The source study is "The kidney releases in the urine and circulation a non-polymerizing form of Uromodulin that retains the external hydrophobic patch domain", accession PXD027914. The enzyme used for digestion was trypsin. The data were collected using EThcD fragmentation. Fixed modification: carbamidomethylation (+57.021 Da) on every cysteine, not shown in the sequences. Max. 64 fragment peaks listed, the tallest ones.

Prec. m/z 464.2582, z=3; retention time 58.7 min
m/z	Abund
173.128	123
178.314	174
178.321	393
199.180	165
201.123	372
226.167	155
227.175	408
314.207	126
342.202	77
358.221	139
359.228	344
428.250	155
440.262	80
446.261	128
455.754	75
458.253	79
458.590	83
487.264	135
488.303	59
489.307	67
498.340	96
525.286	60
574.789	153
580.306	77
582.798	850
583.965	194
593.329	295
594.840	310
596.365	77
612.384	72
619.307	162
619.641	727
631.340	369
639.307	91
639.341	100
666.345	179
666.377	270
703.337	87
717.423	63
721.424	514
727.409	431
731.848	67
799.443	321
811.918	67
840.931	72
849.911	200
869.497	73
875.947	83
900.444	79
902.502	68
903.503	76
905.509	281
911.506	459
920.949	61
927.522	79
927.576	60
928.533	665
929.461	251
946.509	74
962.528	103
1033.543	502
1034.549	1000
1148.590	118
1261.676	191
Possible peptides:
#1 LLDSFKSPENLK (confident, 99%)
Elemental formula: C63H103N15O20 | Monoisotopic mass: 1389.7504 Da | Precursor error: +1.7 ppm | Explained intensity: 49% | Cleavages seen: 10 of 11 | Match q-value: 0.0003 | Measured neutral mass: 1389.753 Da
Matched peaks:
962.528  y8
525.286  y9^2
582.798  y10^2
639.341  y11^2
358.221  z3
487.264  z4
799.443  z7
946.509  z8
1033.543  z9
574.789  z10^2
227.175  b2
342.202  b3
359.228  c3
446.261  c4
593.329  c5
721.424  c6
905.509  c8
1034.549  c9
1148.590  c10
1261.676  c11
631.340  c11^2
199.180  a2
314.207  a3
458.253  prec-H2O^3
458.590  prec-H2O^3 iso1